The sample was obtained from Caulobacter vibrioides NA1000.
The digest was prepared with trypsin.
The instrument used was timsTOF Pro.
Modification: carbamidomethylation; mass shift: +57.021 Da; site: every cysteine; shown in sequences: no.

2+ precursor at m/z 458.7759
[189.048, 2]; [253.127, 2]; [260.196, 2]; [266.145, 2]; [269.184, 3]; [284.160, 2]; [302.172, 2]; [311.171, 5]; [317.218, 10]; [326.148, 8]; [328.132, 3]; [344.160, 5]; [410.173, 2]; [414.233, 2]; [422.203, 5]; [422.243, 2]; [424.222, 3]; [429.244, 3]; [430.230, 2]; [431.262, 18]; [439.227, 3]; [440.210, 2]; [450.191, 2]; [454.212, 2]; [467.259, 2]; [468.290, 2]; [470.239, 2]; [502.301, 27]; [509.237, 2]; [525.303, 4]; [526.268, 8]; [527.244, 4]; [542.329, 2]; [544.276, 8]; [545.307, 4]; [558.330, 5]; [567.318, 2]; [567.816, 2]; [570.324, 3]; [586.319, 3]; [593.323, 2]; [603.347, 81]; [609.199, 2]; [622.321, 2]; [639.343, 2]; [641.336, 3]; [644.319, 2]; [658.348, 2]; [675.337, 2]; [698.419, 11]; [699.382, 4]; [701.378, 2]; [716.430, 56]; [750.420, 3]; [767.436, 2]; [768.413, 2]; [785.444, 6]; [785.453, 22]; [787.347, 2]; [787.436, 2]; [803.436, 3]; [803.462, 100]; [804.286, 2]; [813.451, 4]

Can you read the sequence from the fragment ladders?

For precursor m/z 458.7759 and charge 2+: neutral mass 915.537 Da.

y ladder, read from the C-terminal end, beginning with water plus a proton (19.018):
y2 260.196: +241.178 = a gap that fits K + L/I (order open)
y3 317.218: +57.022 = G
y4 431.262: +114.044 = N
y5 502.301: +71.039 = A
y6 603.347: +101.046 = T
y7 716.430: +113.083 = L/I
y8 803.462: +87.032 = S
MH+ exceeds the last y ion by 113.08, corresponding to L/I

What the steps support is LSLTANG[241.178]; they leave the rest open. Each L may be isoleucine.

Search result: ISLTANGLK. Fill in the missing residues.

241.178: LK, 241.179 by calculation
Whole peptide: calculated 915.539 Da, measured 915.537.

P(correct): 99%
Annotation:
* 260.196 = y2 +LK
* 317.218 = y3 +G
* 431.262 = y4 +N
* 502.301 = y5 +A
* 603.347 = y6 +T
* 302.172 = y6 2+
* 716.430 = y7 +L
* 803.462 = y8 +S
* 414.233 = y4-NH3
* 586.319 = y6-NH3
* 698.419 = y7-H2O
* 785.453 = y8-H2O
* 639.343 = b7-H2O